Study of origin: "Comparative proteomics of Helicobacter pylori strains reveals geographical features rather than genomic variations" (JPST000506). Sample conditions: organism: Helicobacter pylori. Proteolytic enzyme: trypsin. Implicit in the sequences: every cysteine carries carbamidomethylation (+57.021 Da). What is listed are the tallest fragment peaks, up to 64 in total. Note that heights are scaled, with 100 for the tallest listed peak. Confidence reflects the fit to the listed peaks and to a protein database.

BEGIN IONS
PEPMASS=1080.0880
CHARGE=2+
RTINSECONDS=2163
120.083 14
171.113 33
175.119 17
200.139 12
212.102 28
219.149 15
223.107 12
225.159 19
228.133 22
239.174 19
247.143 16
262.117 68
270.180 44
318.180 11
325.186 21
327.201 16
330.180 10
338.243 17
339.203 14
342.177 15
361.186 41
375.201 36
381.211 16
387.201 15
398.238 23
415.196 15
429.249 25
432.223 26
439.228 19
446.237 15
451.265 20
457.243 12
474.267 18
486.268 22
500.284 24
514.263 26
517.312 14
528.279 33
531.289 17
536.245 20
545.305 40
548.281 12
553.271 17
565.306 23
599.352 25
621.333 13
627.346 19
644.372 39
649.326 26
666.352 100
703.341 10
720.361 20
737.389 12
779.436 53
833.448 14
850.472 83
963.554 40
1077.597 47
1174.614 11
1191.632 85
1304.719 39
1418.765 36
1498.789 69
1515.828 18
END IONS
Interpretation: VAVFNLPNLNNLAITNYIR
Certainty: uncertain
Also possible: VAVFNLPNLNNLAITNYLR (uncertain)
Leucine and isoleucine cannot be told apart here.
Neutral mass: 2158.161 Da
Peak labels, taking the likeliest candidate: y1 175.119; y3 451.265; y4 565.306; y5 666.352; y6 779.436; y7 850.472; y8 963.554; y9 1077.597; y10 1191.632; y11 1304.719; y12 1418.765; y13 1515.828; b2 171.113; b3 270.180; b5 531.289; b6 644.372; y4-NH3 548.281; y5-NH3 649.326; y7-NH3 833.448; y10-NH3 1174.614; y13-NH3 1498.789; b5-NH3 514.263; b6-NH3 627.346; internal NL-CO 200.139; internal PN 212.102; internal VF-CO 219.149; internal NL 228.133; internal VF 247.143; internal FN 262.117; internal AVF 318.180; internal NLP 325.186; internal NLN 342.177; internal VFN 361.186; internal FNL 375.201; internal AVFN 432.223; internal NLPN 439.228; internal VFNL 474.267; internal PNLNN 553.271